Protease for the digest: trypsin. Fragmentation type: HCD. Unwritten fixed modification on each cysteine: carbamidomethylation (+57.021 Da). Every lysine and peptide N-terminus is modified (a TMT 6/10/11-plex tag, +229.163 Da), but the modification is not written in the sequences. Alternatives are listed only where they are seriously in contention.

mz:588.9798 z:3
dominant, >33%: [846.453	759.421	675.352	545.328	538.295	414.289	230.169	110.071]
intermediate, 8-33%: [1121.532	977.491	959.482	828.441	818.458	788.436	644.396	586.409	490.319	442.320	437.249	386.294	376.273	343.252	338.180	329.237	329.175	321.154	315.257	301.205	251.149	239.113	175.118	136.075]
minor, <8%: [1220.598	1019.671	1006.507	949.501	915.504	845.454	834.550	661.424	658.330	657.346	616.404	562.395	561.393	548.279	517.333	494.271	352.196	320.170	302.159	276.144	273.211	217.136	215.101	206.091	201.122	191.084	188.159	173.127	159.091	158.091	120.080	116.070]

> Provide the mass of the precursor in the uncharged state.
The value is 1763.918 Da, the product of (m/z − 1.00728) and 3.

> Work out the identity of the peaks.
m/z 175.118: y1 +R
m/z 338.180: y2 +Y
m/z 437.249: y3 +V
m/z 538.295: y4 +T
m/z 675.352: y5 +H
m/z 788.436: y6 +L
m/z 1006.507: y8 +SM
m/z 1121.532: y9 +D
m/z 1220.598: y10 +V
m/z 301.205: b1 +A
m/z 414.289: b2 +I
m/z 545.328: b3 +M
m/z 644.396: b4 +V
m/z 759.421: b5 +D
m/z 846.453: b6 +S
m/z 977.491: b7 +M
m/z 158.091: y1-NH3
m/z 320.170: y2-H2O
m/z 321.154: y2-NH3
m/z 657.346: y5-H2O
m/z 658.330: y5-NH3
m/z 329.175: y5-H2O²⁺
m/z 828.441: b6-H2O
m/z 959.482: b7-H2O
m/z 273.211: a1
m/z 386.294: a2
m/z 517.333: a3
m/z 616.404: a4
m/z 818.458: a6
m/z 949.501: a7
m/z 173.127: int TV-CO
m/z 201.122: int TV
m/z 215.101: int VD
m/z 239.113: int HT
m/z 251.149: int LH
m/z 352.196: int LHT
m/z 110.071: Imm-H
m/z 136.075: Imm-Y
m/z 230.169: cleaved tag

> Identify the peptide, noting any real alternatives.
#1 AIMVDSMLHTVYR - 99%

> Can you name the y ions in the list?
y1, y2, y3, y4, y5, y6, y8, y9 and y10.

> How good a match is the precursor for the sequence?
We calculate m/z 588.9828, so the error is -5.1 ppm.

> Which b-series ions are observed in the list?
b1, b2, b3, b4, b5, b6 and b7.